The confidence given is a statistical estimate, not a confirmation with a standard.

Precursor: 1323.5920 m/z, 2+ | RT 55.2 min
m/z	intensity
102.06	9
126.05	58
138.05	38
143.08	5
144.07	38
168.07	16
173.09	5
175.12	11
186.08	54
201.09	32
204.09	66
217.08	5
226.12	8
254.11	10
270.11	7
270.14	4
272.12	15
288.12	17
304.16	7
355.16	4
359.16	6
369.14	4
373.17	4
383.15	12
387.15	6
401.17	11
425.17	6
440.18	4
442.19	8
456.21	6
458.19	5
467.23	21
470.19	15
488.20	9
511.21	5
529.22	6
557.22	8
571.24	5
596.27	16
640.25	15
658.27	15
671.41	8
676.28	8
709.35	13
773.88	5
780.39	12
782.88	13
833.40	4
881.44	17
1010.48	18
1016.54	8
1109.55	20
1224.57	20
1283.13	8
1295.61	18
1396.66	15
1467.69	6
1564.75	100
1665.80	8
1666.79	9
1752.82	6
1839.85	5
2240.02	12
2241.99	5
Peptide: EAAESSTPATADVETALEYER with O-linked sugar of composition HexNAc2 (+406.159 Da) (unlocalised)
Confidence in the match: 0.90
Neutral mass: 2645.169 Da
Fragment annotation: 102.06 (a1), 138.05 (oxonium HexNAc fragment), 143.08 (internal-AA), 144.07 (oxonium HexNAc fragment), 168.07 (oxonium HexNAc-2H2O), 173.09 (a2), 175.12 (y1), 186.08 (oxonium HexNAc-H2O), 201.09 (b2), 204.09 (oxonium HexNAc), 217.08 (internal-ES), 254.11 (b3-H2O), 270.11 (internal-AES-H2O), 270.14 (internal-TPA), 272.12 (b3), 288.12 (internal-AES), 304.16 (y2), 359.16 (internal-AAES), 373.17 (a4), 383.15 (b4-H2O), 401.17 (b4), 456.21 (internal-PATAD), 467.23 (y3), 470.19 (b5-H2O), 488.20 (b5), 557.22 (b6-H2O), 596.27 (y4), 658.27 (b7-H2O), 676.28 (b7), 709.35 (y5), 773.88 (y14-H2O²⁺), 780.39 (y6), 782.88 (y14²⁺), 833.40 (y15²⁺), 881.44 (y7), 1010.48 (y8), 1109.55 (y9), 1224.57 (y10), 1295.61 (y11), 1396.66 (y12), 1467.69 (y13), 1564.75 (y14), 1665.80 (y15), 1666.79 (y15 M+1), 1752.82 (y16), 1839.85 (y17), 2240.02 (Y0)

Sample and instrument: Sample: Drosophila melanogaster. Proteolytic enzyme: trypsin. Mass spectrometer: Q Exactive. Fragmentation method: HCD.